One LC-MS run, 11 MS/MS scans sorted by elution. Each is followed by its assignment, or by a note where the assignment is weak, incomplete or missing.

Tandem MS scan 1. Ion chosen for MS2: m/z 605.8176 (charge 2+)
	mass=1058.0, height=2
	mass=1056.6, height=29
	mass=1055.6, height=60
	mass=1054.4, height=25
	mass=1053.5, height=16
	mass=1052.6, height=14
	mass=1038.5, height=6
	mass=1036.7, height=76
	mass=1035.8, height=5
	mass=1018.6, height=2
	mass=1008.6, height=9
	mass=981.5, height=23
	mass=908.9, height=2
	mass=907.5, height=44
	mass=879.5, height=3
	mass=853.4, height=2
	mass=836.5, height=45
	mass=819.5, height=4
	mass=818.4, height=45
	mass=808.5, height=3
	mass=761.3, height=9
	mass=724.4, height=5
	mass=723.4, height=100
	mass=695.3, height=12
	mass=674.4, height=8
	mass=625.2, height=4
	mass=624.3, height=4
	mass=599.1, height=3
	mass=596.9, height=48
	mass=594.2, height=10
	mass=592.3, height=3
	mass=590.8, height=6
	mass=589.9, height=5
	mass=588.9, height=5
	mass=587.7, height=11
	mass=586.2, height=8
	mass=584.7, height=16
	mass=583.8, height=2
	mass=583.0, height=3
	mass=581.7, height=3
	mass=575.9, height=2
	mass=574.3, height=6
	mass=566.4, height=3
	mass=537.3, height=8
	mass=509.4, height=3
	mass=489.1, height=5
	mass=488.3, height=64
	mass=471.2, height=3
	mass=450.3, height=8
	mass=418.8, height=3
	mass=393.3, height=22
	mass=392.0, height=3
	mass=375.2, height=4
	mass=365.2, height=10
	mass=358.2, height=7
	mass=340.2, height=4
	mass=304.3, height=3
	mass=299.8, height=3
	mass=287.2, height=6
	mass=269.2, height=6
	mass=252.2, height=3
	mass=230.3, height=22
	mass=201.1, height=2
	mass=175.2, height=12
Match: [TMT6plex]-YGSGELAER (confidence 0.99)
Ions assigned: y1 at 175.2; y3 at 375.2; y4 at 488.3; y6 at 674.4; y7 at 761.3; y8 at 818.4; b1 at 393.3; b2 at 450.3; b3 at 537.3; b4 at 594.2; b5 at 723.4; b6 at 836.5; b7 at 907.5; b8 at 1036.7; y2-NH3 at 287.2; y3-NH3 at 358.2; y4-NH3 at 471.2; b8-H2O at 1018.6; a1 at 365.2; a3 at 509.4; a6 at 808.5; a7 at 879.5; p-H2O 2+ at 596.9; y4 13C at 489.1; b5 13C at 724.4; y8 13C at 819.5

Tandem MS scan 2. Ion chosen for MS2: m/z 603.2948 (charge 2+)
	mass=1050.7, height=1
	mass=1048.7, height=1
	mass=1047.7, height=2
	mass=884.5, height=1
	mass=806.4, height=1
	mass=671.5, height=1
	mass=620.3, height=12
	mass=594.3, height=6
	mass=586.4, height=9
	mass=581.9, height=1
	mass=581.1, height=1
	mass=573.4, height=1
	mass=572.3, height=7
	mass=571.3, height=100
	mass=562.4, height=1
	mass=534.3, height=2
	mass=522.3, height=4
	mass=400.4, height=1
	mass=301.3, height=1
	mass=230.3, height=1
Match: [TMT6plex]-GAFDTYM[Oxidation]R (confidence 0.90)
Ions assigned: y4 at 586.4; b4 at 620.3; b6 at 884.5; p-H2O 2+ at 594.3

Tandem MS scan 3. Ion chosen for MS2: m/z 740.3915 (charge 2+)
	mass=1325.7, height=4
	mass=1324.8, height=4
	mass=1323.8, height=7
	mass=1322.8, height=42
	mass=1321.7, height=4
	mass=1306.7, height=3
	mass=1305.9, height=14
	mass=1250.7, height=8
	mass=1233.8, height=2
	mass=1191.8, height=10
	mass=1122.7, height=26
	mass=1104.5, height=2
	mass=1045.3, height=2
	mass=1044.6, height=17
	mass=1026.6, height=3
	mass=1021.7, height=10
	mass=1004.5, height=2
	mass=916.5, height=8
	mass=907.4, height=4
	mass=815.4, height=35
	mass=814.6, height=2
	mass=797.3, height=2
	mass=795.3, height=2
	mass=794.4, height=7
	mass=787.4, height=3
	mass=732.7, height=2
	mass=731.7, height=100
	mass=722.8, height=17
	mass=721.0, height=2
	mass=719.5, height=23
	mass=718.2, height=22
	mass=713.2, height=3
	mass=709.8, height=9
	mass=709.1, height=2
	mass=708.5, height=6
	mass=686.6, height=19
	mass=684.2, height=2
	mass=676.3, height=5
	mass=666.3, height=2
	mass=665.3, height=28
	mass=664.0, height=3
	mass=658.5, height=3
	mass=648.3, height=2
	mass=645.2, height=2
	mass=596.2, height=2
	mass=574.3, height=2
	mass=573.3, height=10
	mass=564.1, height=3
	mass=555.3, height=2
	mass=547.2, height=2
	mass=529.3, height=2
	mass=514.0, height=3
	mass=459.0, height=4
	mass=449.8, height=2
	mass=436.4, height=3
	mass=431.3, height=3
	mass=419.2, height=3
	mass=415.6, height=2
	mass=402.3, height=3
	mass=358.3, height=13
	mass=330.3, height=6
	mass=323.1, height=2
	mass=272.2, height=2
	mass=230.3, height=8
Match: [TMT6plex]-QTNLETQFNR (confidence 0.99)
Ions assigned: y3 at 436.4; y5 at 665.3; y6 at 794.4; y7 at 907.4; y8 at 1021.7; y9 at 1122.7; b1 at 358.3; b3 at 573.3; b4 at 686.6; b5 at 815.4; b6 at 916.5; b7 at 1044.6; b8 at 1191.8; b9 at 1305.9; y3-NH3 at 419.2; y8-NH3 at 1004.5; y9-H2O at 1104.5; b3-H2O at 555.3; b7-H2O at 1026.6; a1 at 330.3; a2 at 431.3; a4 at 658.5; p-H2O 2+ at 731.7; b3 13C at 574.3; y5 13C at 666.3; y6 13C at 795.3; b9 13C at 1306.7

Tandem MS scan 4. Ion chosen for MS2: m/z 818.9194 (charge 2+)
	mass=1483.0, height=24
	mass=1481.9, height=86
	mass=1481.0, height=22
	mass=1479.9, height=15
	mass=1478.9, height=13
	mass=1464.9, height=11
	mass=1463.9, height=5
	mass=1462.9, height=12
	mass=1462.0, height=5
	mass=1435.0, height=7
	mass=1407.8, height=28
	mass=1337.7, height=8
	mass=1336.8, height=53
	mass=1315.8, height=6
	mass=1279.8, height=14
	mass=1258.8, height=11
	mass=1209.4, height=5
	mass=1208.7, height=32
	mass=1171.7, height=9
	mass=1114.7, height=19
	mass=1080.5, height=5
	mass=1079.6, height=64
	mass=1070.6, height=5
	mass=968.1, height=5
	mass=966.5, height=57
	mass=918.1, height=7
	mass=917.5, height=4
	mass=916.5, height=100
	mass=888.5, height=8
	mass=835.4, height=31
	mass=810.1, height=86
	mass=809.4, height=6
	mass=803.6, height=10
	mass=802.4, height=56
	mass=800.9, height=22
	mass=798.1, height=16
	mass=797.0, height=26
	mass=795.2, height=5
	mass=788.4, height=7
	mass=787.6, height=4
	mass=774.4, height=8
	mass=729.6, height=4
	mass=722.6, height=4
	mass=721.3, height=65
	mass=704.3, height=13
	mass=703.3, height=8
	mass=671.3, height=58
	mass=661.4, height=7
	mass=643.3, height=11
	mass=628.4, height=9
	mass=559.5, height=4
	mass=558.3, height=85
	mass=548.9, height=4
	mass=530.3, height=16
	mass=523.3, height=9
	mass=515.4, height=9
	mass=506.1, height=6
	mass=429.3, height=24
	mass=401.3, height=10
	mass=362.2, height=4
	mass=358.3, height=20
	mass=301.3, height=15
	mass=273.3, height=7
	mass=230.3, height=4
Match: [TMT6plex]-AGAEIMNPTGSGFR (confidence 0.99)
Ions assigned: y5 at 523.3; y7 at 721.3; y8 at 835.4; y9 at 966.5; y10 at 1079.6; y11 at 1208.7; y12 at 1279.8; y13 at 1336.8; b1 at 301.3; b2 at 358.3; b3 at 429.3; b4 at 558.3; b5 at 671.3; b6 at 802.4; b7 at 916.5; b9 at 1114.7; b10 at 1171.7; b11 at 1258.8; b12 at 1315.8; b13 at 1462.9; y3-NH3 at 362.2; y7-H2O at 703.3; y7-NH3 at 704.3; a1 at 273.3; a3 at 401.3; a6 at 774.4; a7 at 888.5; p-H2O 2+ at 810.1; b4 13C at 559.5; b7 13C at 917.5; y10 13C at 1080.5; y13 13C at 1337.7; b13 13C at 1463.9

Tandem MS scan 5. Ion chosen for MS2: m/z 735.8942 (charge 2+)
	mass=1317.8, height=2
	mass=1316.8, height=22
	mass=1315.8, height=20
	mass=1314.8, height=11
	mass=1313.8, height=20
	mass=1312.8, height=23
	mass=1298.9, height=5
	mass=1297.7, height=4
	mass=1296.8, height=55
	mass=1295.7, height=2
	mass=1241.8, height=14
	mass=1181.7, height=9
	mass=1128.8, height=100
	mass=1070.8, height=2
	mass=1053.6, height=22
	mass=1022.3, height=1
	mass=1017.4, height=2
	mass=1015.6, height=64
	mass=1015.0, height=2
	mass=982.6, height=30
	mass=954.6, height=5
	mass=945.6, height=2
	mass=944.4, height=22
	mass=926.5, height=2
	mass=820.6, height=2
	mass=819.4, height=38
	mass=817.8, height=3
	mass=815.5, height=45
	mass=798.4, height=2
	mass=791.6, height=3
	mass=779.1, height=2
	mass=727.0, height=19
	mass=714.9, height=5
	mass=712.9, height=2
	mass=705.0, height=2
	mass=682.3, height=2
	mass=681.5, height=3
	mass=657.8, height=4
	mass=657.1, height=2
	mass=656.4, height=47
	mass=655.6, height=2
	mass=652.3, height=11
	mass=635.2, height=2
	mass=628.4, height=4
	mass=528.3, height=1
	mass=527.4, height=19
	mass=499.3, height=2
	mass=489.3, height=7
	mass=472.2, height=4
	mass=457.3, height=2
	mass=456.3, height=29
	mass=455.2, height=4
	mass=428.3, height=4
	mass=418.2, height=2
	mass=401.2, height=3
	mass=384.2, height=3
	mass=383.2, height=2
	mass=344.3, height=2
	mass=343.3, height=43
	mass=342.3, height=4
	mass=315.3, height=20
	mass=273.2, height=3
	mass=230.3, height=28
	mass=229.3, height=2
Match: [TMT6plex]-IIAEYYAQDR (confidence 0.99)
Ions assigned: y3 at 418.2; y4 at 489.3; y5 at 652.3; y6 at 815.5; y7 at 944.4; y8 at 1015.6; y9 at 1128.8; b1 at 343.3; b2 at 456.3; b3 at 527.4; b4 at 656.4; b5 at 819.4; b6 at 982.6; b7 at 1053.6; b8 at 1181.7; b9 at 1296.8; y2-NH3 at 273.2; y3-NH3 at 401.2; y4-NH3 at 472.2; y7-H2O at 926.5; a1 at 315.3; a2 at 428.3; a4 at 628.4; a5 at 791.6; a6 at 954.6; p-H2O 2+ at 727.0; b2 13C at 457.3; b3 13C at 528.3; b5 13C at 820.6; y7 13C at 945.6; b9 13C at 1297.7

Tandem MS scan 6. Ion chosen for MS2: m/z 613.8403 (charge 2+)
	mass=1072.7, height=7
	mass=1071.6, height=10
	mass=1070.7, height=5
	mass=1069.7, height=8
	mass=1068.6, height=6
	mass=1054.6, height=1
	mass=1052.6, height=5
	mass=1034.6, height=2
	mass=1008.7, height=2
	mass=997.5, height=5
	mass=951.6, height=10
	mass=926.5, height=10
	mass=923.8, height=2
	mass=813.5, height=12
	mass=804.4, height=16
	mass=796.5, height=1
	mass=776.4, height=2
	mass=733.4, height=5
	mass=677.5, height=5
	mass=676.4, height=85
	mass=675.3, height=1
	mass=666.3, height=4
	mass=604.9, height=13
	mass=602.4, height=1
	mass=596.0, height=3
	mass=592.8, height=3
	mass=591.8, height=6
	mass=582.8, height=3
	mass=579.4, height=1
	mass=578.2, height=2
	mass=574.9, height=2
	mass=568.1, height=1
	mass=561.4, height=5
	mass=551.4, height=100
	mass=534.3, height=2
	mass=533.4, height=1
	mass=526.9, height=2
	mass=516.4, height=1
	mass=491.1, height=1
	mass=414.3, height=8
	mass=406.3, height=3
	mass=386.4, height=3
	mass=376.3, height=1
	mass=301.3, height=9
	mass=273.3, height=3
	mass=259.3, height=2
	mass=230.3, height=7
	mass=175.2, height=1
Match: [TMT6plex]-AIFDGAFTR (confidence 0.99)
Ions assigned: y5 at 551.4; y6 at 666.3; y7 at 813.5; y8 at 926.5; b1 at 301.3; b2 at 414.3; b3 at 561.4; b4 at 676.4; b5 at 733.4; b6 at 804.4; b7 at 951.6; b8 at 1052.6; y2-NH3 at 259.3; y3-NH3 at 406.3; a1 at 273.3; a2 at 386.4; a6 at 776.4; p-H2O 2+ at 604.9; b4 13C at 677.5

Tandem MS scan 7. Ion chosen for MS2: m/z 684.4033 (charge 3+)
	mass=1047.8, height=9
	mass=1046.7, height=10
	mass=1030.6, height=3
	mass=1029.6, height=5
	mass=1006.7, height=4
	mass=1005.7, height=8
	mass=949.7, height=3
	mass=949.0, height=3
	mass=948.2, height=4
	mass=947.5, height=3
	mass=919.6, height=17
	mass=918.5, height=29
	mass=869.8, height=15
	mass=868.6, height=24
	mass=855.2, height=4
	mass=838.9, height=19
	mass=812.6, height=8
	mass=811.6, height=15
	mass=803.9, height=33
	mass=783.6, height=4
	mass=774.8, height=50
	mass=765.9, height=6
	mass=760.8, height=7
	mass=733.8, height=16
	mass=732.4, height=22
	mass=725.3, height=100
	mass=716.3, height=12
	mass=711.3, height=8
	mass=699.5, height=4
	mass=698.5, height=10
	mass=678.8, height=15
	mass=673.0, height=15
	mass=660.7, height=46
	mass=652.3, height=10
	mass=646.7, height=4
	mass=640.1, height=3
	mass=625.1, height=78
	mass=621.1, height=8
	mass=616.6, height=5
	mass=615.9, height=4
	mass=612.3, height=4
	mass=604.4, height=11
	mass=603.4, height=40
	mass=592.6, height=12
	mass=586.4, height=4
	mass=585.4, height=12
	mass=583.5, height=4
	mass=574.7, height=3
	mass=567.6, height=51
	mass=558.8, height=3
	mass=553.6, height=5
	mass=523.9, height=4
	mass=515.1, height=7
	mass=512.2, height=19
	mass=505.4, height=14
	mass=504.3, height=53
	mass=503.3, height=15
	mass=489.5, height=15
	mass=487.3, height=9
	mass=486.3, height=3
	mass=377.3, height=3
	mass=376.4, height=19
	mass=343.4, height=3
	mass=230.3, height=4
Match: [TMT6plex]-ILELLGHQDAEVQK[TMT6plex] (confidence 0.99)
Ions assigned: y1 at 376.4; y2 at 504.3; y3 at 603.4; y4 at 732.4; y6 at 918.5; y7 at 1046.7; y7 2+ at 523.9; y8 2+ at 592.6; y9 2+ at 621.1; y11 2+ at 733.8; y13 2+ at 855.2; b1 at 343.4; b3 at 585.4; b4 at 698.5; b5 at 811.6; b6 at 868.6; b7 at 1005.7; b7 2+ at 503.3; b8 2+ at 567.6; b9 2+ at 625.1; b10 2+ at 660.7; b11 2+ at 725.3; b12 2+ at 774.8; b13 2+ at 838.9; y2-H2O at 486.3; y2-NH3 at 487.3; b9-H2O 2+ at 615.9; a5 at 783.6; p-H2O 3+ at 678.8; y1 13C at 377.3; y2 13C at 505.4; y3 13C at 604.4; b4 13C at 699.5; b5 13C at 812.6; y6 13C at 919.6; b7 13C at 1006.7

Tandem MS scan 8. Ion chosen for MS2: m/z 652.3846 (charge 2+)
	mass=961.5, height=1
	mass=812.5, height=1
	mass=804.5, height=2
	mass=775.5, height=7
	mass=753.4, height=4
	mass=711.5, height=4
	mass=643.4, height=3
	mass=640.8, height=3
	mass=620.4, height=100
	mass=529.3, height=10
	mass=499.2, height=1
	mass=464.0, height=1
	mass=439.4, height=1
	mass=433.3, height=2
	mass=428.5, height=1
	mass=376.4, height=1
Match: [TMT6plex]-LADGLLGLM[Oxidation]R (confidence 0.90)
Ions assigned: y7 at 775.5; b3 at 529.3; b6 at 812.5; p-H2O 2+ at 643.4

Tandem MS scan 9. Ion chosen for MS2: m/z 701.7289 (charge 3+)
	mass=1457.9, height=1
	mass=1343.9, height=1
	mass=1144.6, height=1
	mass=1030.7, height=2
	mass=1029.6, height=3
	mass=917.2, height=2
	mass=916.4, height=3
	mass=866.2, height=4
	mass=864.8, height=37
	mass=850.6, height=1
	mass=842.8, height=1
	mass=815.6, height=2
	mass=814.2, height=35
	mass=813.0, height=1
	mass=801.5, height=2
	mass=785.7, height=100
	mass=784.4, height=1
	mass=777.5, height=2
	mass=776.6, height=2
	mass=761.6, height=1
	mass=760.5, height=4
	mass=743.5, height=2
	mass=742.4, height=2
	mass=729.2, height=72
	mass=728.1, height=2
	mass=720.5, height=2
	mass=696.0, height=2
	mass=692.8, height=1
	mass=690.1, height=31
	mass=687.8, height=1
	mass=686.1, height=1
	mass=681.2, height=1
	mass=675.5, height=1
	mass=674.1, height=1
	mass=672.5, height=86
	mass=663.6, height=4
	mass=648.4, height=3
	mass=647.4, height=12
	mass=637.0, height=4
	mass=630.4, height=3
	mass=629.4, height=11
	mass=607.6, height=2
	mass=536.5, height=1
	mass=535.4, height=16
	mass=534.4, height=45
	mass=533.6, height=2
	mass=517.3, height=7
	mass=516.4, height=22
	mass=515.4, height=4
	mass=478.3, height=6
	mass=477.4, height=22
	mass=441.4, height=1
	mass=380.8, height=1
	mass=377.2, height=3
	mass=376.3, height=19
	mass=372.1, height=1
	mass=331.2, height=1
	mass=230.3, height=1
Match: [TMT6plex]-EQNSLDIDQALIGTK[TMT6plex] (confidence 0.99)
Ions assigned: y1 at 376.3; y2 at 477.4; y3 at 534.4; y4 at 647.4; y5 at 760.5; b5 at 801.5; b6 at 916.4; b7 at 1029.6; b7 2+ at 515.4; b8 at 1144.6; b9 2+ at 637.0; b10 2+ at 672.5; b11 2+ at 729.2; b12 2+ at 785.7; b13 2+ at 814.2; b14 2+ at 864.8; y3-H2O at 516.4; y4-H2O at 629.4; b10-H2O 2+ at 663.6; b12-H2O 2+ at 776.6; y1 13C at 377.2; y2 13C at 478.3; y3 13C at 535.4; y4 13C at 648.4; y5 13C at 761.6; b6 13C at 917.2; b7 13C at 1030.7

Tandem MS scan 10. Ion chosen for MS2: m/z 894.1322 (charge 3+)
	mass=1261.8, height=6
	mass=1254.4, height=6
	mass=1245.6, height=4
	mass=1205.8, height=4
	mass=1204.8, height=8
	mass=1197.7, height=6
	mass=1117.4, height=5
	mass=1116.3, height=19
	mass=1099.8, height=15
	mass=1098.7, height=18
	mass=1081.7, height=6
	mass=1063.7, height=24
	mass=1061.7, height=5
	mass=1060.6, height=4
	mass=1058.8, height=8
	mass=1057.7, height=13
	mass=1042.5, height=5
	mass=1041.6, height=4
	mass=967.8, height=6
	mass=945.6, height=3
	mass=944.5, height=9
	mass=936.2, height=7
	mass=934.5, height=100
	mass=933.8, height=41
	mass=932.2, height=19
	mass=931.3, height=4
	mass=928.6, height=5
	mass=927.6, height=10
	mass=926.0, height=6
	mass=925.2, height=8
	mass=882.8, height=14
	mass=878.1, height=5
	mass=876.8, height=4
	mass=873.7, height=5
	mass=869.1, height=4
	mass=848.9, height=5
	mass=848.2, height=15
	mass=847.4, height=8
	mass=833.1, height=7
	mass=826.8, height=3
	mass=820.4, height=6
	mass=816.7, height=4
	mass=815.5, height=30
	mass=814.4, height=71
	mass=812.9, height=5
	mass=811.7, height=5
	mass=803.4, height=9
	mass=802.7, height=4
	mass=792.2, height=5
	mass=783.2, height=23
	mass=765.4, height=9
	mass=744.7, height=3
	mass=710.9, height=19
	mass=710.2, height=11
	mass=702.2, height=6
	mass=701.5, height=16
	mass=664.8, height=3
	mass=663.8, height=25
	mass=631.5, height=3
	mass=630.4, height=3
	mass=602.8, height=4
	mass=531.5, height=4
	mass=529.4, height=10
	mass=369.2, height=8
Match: [TMT6plex]-DLATGQEIFNTYGNLPNSDLLR (confidence 0.99)
Ions assigned: y7 at 814.4; y8 at 927.6; y9 at 1041.6; y10 at 1098.7; y11 at 1261.8; y16 2+ at 933.8; b3 at 529.4; b4 at 630.4; b7 at 944.5; b8 at 1057.7; b9 at 1204.8; b13 2+ at 820.4; y10-NH3 at 1081.7; b11-H2O 2+ at 701.5; b12-H2O 2+ at 783.2; b15-H2O 2+ or y16-NH3 2+ at 925.2; y8 13C at 928.6; b7 13C at 945.6; b8 13C at 1058.8; y10 13C at 1099.8; b9 13C at 1205.8

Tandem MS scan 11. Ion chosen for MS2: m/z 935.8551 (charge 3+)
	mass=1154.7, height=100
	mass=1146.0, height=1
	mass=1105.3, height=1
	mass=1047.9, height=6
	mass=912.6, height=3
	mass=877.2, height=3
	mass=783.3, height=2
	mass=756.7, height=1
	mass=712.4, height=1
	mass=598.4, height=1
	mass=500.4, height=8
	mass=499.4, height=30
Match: [TMT6plex]-YSTGLVNSFVLTQLAAQANVPVQR (confidence 0.60) or something unlisted (confidence 0.40)
Ions assigned: y4 at 499.4; y5 at 598.4; y6 at 712.4; b14 2+ at 877.2; b18 2+ at 1047.9; y4 13C at 500.4

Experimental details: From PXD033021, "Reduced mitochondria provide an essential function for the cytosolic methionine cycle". Sample origin: Paratrimastix pyriformis. The sample: material: cells; tmt channels: differential centrifugation subcellular fractions (LOPIT). Digestion of the proteins employed trypsin. Instrument = Orbitrap Fusion; fragmentation = CID. The fragment scans are low resolution (about ±0.5 m/z).